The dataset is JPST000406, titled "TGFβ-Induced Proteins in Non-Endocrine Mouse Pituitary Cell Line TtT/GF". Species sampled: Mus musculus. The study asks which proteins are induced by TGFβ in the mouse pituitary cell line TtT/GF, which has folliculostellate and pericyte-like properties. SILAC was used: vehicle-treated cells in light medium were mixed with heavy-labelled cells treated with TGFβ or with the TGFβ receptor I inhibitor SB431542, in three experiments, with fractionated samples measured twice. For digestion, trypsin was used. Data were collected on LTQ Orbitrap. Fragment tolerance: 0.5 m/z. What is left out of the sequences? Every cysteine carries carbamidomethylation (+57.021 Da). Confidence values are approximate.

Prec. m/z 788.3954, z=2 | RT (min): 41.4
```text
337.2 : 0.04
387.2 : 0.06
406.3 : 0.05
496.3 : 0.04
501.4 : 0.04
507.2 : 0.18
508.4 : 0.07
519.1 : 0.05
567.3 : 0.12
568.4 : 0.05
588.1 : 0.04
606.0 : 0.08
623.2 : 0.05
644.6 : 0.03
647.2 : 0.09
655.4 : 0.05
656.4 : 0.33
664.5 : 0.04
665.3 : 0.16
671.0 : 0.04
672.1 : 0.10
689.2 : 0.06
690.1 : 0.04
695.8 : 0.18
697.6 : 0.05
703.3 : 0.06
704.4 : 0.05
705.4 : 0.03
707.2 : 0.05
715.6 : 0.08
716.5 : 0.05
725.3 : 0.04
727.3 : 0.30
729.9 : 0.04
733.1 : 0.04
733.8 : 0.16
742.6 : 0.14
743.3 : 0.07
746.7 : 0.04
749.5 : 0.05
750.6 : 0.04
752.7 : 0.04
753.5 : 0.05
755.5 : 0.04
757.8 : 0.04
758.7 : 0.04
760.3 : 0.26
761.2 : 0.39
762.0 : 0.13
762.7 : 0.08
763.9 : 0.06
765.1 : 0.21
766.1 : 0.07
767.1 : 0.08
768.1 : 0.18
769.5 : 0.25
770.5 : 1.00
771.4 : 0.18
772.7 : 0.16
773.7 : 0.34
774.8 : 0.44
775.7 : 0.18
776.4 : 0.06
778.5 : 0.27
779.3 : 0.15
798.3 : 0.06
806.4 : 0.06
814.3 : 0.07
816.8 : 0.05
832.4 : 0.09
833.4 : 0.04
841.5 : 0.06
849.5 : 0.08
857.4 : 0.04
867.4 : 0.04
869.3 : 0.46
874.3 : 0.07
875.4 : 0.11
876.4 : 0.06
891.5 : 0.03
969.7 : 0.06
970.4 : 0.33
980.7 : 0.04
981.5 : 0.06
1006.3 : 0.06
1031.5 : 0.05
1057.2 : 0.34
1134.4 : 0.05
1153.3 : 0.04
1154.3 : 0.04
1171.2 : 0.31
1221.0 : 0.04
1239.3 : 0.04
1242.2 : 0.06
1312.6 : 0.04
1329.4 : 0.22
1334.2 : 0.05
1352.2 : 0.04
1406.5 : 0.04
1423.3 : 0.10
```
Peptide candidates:
  VFSANSTAACTELAK(+6.02) - 99%
PTMs: a heavy SILAC label on K15; Calculated mass: 1574.7706 Da; Precursor mass error: +3.6 ppm; Cleavages seen: 10 of 14; Protein's organism: Mus musculus; Precursor neutral mass: 1574.776 Da
Fragment assignments:
  337.2 y3
  519.1 b5
  567.3 y5
  568.4 y5 13C
  588.1 b6-H2O
  606.0 b6
  656.4 y13-H2O²⁺
  665.3 y13²⁺
  689.2 b7-H2O
  707.2 b7
  727.3 y6
  760.3 b8-H2O
  761.2 b8-NH3
  762.0 b8-NH3 13C
  778.5 b8
  798.3 y7
  832.4 b9-NH3
  833.4 b9-NH3 13C
  849.5 b9
  869.3 y8
  970.4 y9
  1057.2 y10
  1171.2 y11
  1239.3 b12
  1312.6 y13-NH3
  1329.4 y13
  1406.5 b14-NH3
  1423.3 b14